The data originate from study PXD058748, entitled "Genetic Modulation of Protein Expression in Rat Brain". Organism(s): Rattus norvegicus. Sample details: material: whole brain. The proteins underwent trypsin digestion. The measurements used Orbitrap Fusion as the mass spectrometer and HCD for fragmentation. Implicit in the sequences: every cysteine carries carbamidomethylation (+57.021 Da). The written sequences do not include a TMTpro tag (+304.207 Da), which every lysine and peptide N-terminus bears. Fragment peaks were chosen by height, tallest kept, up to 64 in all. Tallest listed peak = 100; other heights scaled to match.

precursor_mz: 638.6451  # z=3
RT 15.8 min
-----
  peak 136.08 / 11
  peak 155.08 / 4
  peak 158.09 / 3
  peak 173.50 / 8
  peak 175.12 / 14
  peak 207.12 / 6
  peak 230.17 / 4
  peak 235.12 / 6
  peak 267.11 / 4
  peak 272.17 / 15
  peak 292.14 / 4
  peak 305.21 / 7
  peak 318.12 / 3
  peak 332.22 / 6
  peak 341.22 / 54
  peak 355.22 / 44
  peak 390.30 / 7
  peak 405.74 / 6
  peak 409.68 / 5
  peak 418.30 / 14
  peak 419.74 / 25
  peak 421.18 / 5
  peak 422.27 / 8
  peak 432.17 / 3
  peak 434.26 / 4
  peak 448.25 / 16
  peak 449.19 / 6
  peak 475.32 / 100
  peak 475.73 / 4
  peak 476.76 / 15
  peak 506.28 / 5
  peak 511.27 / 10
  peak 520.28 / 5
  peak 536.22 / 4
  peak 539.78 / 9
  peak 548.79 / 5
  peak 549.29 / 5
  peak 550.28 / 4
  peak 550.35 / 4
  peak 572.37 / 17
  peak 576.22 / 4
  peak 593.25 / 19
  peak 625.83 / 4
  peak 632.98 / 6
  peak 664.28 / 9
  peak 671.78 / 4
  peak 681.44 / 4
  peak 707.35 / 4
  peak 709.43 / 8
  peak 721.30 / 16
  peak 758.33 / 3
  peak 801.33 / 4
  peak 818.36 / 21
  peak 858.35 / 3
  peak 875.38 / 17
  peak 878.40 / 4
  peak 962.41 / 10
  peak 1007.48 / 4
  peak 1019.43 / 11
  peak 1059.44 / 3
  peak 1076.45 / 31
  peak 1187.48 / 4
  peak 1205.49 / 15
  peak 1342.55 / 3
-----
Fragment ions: {"y1": 175.12, "y4": 449.19, "y5": 536.22, "y6": 593.25, "y7": 664.28, "y8": 721.30, "y9": 818.36, "y9^2": 409.68, "y10": 875.38, "y11": 962.41, "y12": 1019.43, "y13": 1076.45, "y14": 1205.49, "y15": 1342.55, "y15^2": 671.78, "b1": 418.30, "b2": 475.32, "b3": 572.37, "b4": 709.43, "b4^2": 355.22, "b5^2": 419.74, "b6^2": 448.25, "b7^2": 476.76, "b8^2": 520.28, "b9^2": 548.79, "b11^2": 625.83, "y1-NH3": 158.09, "y2-NH3": 318.12, "y4-NH3": 432.17, "y6-NH3": 576.22, "y9-NH3": 801.33, "y10-NH3": 858.35, "y14-H2O": 1187.48, "b8-H2O^2": 511.27, "b9-H2O^2": 539.78, "a1": 390.30, "a4": 681.44, "prec-NH3^3": 632.98, "GP internal": 155.08, "PH-CO internal": 207.12, "PH internal": 235.12, "HE internal": 267.11, "GPH internal": 292.14, "GPHE internal": 421.18, "whole tag": 305.21, "b9^2 iso1": 549.29}
Interpretation: LGPHEGGSGPGAGSGGCR
Confidence in the match: firm, 99%
Other candidates: none in contention
Mods: only the fixed ones
Calculated monoisotopic mass: 1912.9134 Da
Precursor error: +0.0 ppm
Intensity explained: 78%
Precursor neutral mass: 1912.913 Da